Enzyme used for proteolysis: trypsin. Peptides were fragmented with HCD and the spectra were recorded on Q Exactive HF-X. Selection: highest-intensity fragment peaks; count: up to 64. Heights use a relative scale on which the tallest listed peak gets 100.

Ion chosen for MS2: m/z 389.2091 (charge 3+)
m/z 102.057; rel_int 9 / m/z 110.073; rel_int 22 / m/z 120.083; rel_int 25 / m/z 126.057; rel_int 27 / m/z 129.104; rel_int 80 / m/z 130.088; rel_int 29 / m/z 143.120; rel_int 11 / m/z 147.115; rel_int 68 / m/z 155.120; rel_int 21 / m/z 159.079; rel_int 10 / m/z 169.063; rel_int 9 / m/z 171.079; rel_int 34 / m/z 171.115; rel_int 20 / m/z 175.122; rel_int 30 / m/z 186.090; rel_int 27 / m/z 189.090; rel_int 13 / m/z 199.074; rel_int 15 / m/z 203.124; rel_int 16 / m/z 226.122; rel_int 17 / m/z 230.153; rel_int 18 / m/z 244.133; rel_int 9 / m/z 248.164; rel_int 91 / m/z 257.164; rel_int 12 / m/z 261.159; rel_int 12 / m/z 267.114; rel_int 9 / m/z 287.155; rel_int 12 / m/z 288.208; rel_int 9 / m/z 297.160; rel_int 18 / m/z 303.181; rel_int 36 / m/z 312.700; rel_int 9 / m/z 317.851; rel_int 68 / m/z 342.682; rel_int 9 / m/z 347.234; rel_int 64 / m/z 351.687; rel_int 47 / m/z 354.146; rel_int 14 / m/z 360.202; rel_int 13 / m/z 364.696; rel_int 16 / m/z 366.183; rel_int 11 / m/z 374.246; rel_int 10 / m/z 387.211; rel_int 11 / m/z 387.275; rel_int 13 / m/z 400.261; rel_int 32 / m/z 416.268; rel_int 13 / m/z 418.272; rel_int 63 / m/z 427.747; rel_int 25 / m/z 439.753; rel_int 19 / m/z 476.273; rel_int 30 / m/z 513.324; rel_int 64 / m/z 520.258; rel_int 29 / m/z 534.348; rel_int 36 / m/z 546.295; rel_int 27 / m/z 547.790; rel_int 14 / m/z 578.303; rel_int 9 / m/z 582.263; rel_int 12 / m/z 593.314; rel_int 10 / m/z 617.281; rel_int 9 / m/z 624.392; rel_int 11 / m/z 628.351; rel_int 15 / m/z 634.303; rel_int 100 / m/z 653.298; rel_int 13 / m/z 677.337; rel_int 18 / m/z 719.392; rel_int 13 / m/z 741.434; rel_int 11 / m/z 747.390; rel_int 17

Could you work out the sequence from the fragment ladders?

The precursor at m/z 389.2091, charge 3+, has a neutral mass of 1164.605 Da.

We read the y series from the C-terminus, starting from water plus a proton (19.018):
y1 175.122: +156.104 = R
y2 303.181: +128.059 = Q
y3 416.268: +113.087 = L/I
y4 513.324: +97.056 = P
y5 628.351: +115.027 = D
y6 741.434: +113.083 = L/I
Difference between MH+ and the last y ion: 424.18 = an unassigned stretch

b-ion ladder, read starting at the N-terminus, from a single proton (1.007):
b2 159.079: +158.072 = possibly A + S, or G + T (order not shown)
b(n) 653.298: +494.219 = an unassigned stretch

b 159.079 plus y 741.434 differs from the neutral mass plus two protons by 266.11 = possibly E + H (order not shown)

The steps fix <158.072><266.11>LDPLQR, where a mass stands for residues that they leave open. Leu and Ile weigh the same, so both are written L.

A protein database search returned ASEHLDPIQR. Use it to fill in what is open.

The gap of 158.072 is AS, calculated 158.069.
The gap of 266.11 is EH, calculated 266.102.
Peptide mass: 1164.589 Da (calculated).

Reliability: 99%
Explained peaks: 102.057 [imm. E] | 110.073 [imm. H] | 159.079 [b2] | 175.122 [y1] | 257.164 [y4++] | 303.181 [y2] | 416.268 [y3] | 439.753 [y7++] | 513.324 [y4] | 520.258 [b5-H2O] | 547.790 [y9++] | 628.351 [y5] | 653.298 [b6] | 741.434 [y6]